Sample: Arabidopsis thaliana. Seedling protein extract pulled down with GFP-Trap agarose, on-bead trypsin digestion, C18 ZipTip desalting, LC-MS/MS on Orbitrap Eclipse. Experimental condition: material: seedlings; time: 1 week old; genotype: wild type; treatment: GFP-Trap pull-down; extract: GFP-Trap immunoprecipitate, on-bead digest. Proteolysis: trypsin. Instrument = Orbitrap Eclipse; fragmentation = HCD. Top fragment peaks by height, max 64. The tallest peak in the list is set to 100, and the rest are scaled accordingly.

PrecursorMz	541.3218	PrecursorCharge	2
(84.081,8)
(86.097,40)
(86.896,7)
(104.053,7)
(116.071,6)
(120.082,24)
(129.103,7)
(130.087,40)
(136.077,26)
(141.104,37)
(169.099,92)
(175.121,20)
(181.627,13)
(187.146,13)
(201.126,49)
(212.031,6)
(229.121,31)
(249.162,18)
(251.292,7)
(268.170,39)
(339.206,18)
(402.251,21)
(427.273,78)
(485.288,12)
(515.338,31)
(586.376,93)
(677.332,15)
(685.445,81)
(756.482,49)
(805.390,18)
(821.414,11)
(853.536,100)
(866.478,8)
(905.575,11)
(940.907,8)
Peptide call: VEPAVAIVQR - firm
Calculated monoisotopic mass: 1080.6291 Da
Precursor mass error: -0.1 ppm
Intensity explained: 74%
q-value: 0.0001
Residues the ladder does not order: V1-E2, V8-Q9
Matched peaks:
y8: 853.536
y5: 586.376
PA internal: 169.099
y6: 685.445
y8²⁺: 427.273
a2: 201.126
y7: 756.482
immonium L/I: 86.097
PAV internal: 268.170
PA-CO internal: 141.104
b2: 229.121
y4: 515.338
y3: 402.251
y1: 175.121
PAVA internal: 339.206